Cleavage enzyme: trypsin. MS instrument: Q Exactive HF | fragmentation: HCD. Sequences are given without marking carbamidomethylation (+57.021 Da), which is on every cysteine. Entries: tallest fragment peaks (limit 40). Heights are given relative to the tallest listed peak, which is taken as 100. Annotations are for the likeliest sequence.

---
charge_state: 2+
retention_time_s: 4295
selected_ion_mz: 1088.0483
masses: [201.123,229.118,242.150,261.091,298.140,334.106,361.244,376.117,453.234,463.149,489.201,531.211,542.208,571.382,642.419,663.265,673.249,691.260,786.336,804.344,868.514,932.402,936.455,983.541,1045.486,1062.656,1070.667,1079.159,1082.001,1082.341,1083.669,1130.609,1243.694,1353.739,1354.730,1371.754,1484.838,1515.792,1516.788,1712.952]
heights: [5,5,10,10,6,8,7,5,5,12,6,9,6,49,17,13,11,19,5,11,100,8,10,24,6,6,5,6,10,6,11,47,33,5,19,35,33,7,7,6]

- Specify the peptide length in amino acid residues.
  Residues: 19.

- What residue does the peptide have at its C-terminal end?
  K (lysine).

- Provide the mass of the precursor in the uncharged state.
  Evaluating 2 × (m/z − 1.00728) gives 2174.082 Da.

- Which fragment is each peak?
  361.244: y3; 571.382: y5; 642.419: y6; 868.514: y8; 983.541: y9; 1130.609: y10; 1243.694: y11; 1371.754: y12; 1484.838: y13; 1712.952: y15; 334.106: b3; 463.149: b4; 691.260: b6; 804.344: b7; 932.402: b8; 1045.486: b9; 1353.739: y12-H2O; 1354.730: y12-NH3; 673.249: b6-H2O; 786.336: b7-H2O; 663.265: a6; 201.123: internal N(+0.98)L-CO; 229.118: internal N(+0.98)L; 242.150: internal IQ; 261.091: internal ME; 298.140: internal PEA; 376.117: internal DME; 489.201: internal MEN(+0.98)L

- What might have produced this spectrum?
  SDMEN(+0.98)LIQIFDPEAPLTIK [98%]

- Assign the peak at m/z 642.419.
  At m/z 642.419: y6, corresponding to the last 6 residues (APLTIK), charge 1+.

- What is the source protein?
  Trigger factor (tig, Q55511), residues 95 to 113.

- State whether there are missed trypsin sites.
  No missed sites.